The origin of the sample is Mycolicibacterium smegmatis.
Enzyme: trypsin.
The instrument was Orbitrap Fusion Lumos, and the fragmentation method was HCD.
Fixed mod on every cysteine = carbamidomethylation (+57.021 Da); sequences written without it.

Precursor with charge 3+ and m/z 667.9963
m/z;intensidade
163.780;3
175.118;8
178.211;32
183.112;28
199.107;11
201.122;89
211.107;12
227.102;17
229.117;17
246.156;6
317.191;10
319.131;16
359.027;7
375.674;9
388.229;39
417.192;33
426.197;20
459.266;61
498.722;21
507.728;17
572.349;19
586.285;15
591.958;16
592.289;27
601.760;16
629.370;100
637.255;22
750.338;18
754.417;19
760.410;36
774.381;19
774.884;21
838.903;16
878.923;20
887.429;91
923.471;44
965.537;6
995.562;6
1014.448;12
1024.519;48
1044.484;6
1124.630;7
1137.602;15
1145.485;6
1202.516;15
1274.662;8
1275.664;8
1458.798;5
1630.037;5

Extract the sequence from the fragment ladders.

The precursor m/z of 667.9963 at charge 3+ translates to a neutral mass of 2000.967 Da.

y ladder from the C-terminus, baseline water + proton = 19.018:
y1 175.118: +156.100 = R
y2 246.156: +71.038 = A
y3 317.191: +71.035 = A
y4 388.229: +71.038 = A
y5 459.266: +71.037 = A
y6 572.349: +113.083 = L/I
y7 629.370: +57.021 = G
y8 760.410: +131.040 = M
y9 923.471: +163.061 = Y
y10 1024.519: +101.048 = T
y11 1137.602: +113.083 = L/I
y12 1274.662: +137.060 = H
Going from the last y ion to the whole peptide (MH+): 727.31 = a gap, left open

What the steps support is [727.31]HLTYMGLAAAAR; they leave the rest open. L = Leu or Ile.

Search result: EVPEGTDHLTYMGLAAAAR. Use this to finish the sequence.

727.31 Da is EVPEGTD, whose residues add up to 727.302.
Whole peptide: calculated 2000.963 Da, measured 2000.967.

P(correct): 0.99
Assignments:
y7	629.370
y17^2	887.429
a2	201.122
y5	459.266
y10	1024.519
y9	923.471
y4	388.229
y8	760.410
y17^3 13C	592.289
internal PEGTDH	637.255
y15^2 13C	774.884
y6	572.349
y15^2	774.381
b2	229.117
internal PE	227.102
y16^2	838.903
y17^3	591.958
y11	1137.602
b2-H2O	211.107
internal PE-CO	199.107
y3	317.191
y12 13C	1275.664
y1	175.118
y12	1274.662
y2	246.156